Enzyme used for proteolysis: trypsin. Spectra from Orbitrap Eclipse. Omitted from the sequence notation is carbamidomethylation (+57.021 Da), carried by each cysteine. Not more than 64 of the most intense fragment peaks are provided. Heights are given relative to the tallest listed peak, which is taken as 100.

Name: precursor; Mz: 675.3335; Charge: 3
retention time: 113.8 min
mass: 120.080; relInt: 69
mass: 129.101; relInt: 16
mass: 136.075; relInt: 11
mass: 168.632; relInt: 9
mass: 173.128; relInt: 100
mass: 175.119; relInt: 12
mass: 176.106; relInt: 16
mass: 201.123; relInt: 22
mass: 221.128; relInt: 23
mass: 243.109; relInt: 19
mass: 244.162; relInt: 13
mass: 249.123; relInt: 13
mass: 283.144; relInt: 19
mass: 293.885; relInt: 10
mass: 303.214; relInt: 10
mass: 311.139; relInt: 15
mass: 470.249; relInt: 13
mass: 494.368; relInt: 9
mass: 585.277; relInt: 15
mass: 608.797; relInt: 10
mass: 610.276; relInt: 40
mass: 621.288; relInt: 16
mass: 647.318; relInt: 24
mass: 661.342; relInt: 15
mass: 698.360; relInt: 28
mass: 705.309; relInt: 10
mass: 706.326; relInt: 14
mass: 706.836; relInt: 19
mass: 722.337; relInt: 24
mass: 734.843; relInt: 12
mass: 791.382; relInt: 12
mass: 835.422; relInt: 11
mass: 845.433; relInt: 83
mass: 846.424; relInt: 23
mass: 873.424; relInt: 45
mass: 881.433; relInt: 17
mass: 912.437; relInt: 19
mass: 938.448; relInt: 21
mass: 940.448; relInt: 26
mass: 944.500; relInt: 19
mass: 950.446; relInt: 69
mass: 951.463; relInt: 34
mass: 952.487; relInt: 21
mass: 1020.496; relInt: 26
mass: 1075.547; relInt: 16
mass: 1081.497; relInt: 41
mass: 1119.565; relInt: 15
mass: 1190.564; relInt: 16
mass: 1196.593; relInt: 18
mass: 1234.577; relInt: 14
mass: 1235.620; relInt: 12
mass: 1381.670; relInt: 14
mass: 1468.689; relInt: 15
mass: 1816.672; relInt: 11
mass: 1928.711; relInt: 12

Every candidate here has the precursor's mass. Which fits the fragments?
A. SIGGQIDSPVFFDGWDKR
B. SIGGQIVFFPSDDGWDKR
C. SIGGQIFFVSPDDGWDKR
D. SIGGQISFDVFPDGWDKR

Pick D, SIGGQISFDVFPDGWDKR.

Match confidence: 0.99
Identified fragments: F immonium = 120.080 | a2 = 173.128 | y1 = 175.119 | b2 = 201.123 | GGQ internal = 243.109 | y2 = 303.214 | y10-H2O²⁺ = 608.797 | y5 = 661.342 | y12²⁺ = 734.843 | y13²⁺ = 791.382 | y14-H2O²⁺ = 846.424 | y7 = 873.424 | y16²⁺ = 912.437 | y8 = 1020.496 | y9 = 1119.565 | y10 = 1234.577 | y11 = 1381.670 | y12 = 1468.689